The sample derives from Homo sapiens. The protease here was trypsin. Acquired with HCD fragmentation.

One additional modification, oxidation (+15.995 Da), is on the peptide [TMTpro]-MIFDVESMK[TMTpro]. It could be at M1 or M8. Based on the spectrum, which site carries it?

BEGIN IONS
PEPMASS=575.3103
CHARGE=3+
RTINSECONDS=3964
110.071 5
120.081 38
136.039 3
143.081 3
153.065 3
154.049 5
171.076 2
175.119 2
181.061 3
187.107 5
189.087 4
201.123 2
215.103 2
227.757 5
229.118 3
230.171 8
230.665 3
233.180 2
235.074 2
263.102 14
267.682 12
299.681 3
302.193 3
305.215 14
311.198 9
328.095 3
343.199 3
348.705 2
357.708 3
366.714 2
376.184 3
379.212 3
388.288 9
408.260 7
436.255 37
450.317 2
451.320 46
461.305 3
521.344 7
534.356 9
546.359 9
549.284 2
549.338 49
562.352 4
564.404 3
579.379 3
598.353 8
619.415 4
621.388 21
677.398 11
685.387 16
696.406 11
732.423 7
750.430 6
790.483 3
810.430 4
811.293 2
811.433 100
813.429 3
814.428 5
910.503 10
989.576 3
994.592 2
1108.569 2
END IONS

Ion(s) b1 at 436.255, b2 at 549.338 and b4 at 811.433: match for M8, no match for M1. The location is M8: [TMTpro]-MIFDVESM[Oxidation]K[TMTpro].

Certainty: 90%
Marked peaks: {"b4": 811.433, "b2": 549.338, "y1": 451.320, "F immonium": 120.081, "b1": 436.255, "y3-CH4SO": 621.388, "y3": 685.387, "cleaved tag": 305.215, "internal-FD": 263.102, "y2-CH4SO²⁺": 267.682, "b3": 696.406, "b5": 910.503, "y3-CH4SO²⁺": 311.198, "y2-CH4SO": 534.356, "y2": 598.353, "a1": 408.260, "a2": 521.344, "y4-CH4SO": 750.430, "y4": 814.428, "internal-DV-CO": 187.107, "y3²⁺": 343.199, "y2²⁺": 299.681, "internal-IFD": 376.184, "internal-VE": 229.118, "internal-VE-CO": 201.123, "internal-SM[Oxidation]": 235.074, "internal-DV": 215.103, "b7-H2O": 1108.569}